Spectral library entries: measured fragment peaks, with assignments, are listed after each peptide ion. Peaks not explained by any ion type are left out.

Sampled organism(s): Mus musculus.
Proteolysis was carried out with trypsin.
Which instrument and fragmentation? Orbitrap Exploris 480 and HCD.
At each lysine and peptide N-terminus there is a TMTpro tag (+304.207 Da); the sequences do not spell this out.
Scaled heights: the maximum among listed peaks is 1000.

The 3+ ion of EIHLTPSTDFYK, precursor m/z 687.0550
> 110.072(939) "immonium H"
> 120.081(96) "immonium F"
> 136.076(141) "immonium Y"
> 157.098(71) "int. PS-CO"
> 167.082(55) "int. PS-H2O"
> 185.093(109) "int. PS"
> 199.109(41) "int. TP"
> 223.156(36) "int. IH-CO"
> 251.151(70) "int. IH"
> 305.215(115) "tag ion"
> 342.705(772) "b(3)++"
> 399.247(75) "b(4)++"
> 401.168(190) "int. PSTD"
> 406.264(40) "a(1)+"
> 434.258(452) "b(1)+"
> 440.766(111) "b(5)-H2O++"
> 449.771(103) "b(5)++"
> 451.321(553) "y(1)+"
> 519.348(134) "a(2)+"
> 547.344(1000) "b(2)+"
> 614.386(303) "y(2)+"
> 649.859(42) "b(9)++"
> 656.408(155) "a(3)+"
> 684.403(458) "b(3)+"
> 761.456(211) "y(3)+"
> 769.494(41) "a(4)+"
> 797.488(141) "b(4)+"
> 876.483(89) "y(4)+"
> 880.525(71) "b(5)-H2O+"
> 898.536(70) "b(5)+"
> 977.530(85) "y(5)+"
> 1064.563(85) "y(6)+"
> 1161.617(127) "y(7)+"
Assignment confidence: 99%